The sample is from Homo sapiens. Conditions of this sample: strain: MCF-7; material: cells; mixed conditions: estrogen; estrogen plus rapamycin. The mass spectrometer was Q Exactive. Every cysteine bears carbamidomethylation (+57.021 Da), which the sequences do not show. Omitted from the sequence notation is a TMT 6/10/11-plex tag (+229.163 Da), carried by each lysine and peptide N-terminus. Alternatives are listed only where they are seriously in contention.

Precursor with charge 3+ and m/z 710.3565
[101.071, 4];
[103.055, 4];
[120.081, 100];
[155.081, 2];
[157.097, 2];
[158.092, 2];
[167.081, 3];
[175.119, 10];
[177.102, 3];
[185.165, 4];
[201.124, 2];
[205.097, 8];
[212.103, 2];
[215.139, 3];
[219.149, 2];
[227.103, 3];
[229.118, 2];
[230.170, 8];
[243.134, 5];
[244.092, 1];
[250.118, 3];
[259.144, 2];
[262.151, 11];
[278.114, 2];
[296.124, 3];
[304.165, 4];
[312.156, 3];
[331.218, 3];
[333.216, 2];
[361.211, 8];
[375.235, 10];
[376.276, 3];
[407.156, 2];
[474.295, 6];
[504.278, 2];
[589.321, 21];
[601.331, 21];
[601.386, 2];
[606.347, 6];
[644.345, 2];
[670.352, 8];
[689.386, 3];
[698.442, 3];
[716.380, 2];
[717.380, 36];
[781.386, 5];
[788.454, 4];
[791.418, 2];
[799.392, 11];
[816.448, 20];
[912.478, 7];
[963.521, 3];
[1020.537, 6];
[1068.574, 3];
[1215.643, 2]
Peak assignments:
m/z 175.119: y_1 +R
m/z 262.151: y_2 +S
m/z 375.235: y_3 +L
m/z 504.278: y_4 +E
m/z 601.331: y_5 +P
m/z 361.211: b_1 +M
m/z 474.295: b_2 +I
m/z 589.321: b_3 +D
m/z 717.380: b_4 +Q
m/z 816.448: b_5 +V
m/z 963.521: b_6 +F
m/z 1020.537: b_7 +G
m/z 158.092: y_1-NH3
m/z 670.352: y_6-H3PO4
m/z 912.478: y_8-H3PO4
m/z 1068.574: y_10-H3PO4
m/z 333.216: a_1
m/z 689.386: a_4
m/z 788.454: a_5
m/z 157.097: internal GV
m/z 177.102: internal FG-CO
m/z 201.124: internal LS
m/z 205.097: internal FG
m/z 215.139: internal LE-CO
m/z 227.103: internal PE
m/z 229.118: internal ID
m/z 243.134: internal LE
m/z 244.092: internal DQ
m/z 304.165: internal VFG
m/z 101.071: imm. Q
m/z 120.081: imm. F
m/z 230.170: cleaved tag
Suggested sequence: MIDQVFGVLES(ph)PELSR - confident
Modified residues: phosphorylation on S11 | Chemical formula: C88[13C]4H151N21[15N]O31PS | Theoretical neutral mass: 2128.0478 Da | Share of listed intensity explained: 82% | Bonds covered: 12 of 15 | From protein: Centrosomal protein of 170 kDa protein B (CEP170B, Q9Y4F5) | Stretches of unproven order: V8-S11